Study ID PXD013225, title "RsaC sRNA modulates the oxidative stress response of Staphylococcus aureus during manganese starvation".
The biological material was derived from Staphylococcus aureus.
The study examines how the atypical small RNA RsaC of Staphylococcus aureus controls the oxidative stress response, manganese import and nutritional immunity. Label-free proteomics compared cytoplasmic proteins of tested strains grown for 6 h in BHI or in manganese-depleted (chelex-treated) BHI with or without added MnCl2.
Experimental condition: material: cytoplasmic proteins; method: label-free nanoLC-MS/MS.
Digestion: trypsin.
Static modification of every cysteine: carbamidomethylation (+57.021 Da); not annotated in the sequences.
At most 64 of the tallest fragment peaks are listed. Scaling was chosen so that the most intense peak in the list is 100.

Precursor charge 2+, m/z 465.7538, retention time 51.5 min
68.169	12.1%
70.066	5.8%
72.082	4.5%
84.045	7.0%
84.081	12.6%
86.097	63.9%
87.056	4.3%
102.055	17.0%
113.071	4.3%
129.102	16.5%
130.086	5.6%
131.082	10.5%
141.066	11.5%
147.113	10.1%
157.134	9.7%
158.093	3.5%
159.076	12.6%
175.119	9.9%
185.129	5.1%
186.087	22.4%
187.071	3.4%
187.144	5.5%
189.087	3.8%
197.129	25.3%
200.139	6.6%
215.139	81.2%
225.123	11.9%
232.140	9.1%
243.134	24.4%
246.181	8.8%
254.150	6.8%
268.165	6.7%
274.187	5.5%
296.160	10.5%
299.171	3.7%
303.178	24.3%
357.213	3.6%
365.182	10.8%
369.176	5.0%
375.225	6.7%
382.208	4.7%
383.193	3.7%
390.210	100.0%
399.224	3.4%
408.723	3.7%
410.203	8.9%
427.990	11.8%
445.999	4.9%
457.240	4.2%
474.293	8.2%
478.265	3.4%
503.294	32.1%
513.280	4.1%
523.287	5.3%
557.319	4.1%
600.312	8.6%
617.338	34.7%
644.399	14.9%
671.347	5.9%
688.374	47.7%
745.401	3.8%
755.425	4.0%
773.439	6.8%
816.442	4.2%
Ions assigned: 175.119 is y1; 232.140 is y2; 303.178 is y3; 390.210 is y4; 503.294 is y5; 617.338 is y6; 688.374 is y7; 243.134 is b2; 158.093 is y1-NH3; 600.312 is y6-NH3; 671.347 is y7-NH3; 225.123 is b2-H2O; 296.160 is b3-H2O; 410.203 is b4-H2O; 523.287 is b5-H2O; 102.055 is a1; 215.139 is a2; 457.240 is prec-NH3²⁺; 131.082 is SA-CO internal; 141.066 is SA-H2O internal; 157.134 is LA-CO internal; 159.076 is SA internal; 185.129 is LA internal; 186.087 is AN internal; 299.171 is LAN internal; 84.045 is E-H2O immonium; 86.097 is L/I immonium; 87.056 is N immonium
Peptide candidates:
1) ELANISAGR (99%)
Modified residues: none | Chemical formula: C38H67N13O14 | Backbone bonds with an ion: 7 of 8 | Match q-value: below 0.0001 | Observed mass: 929.493 Da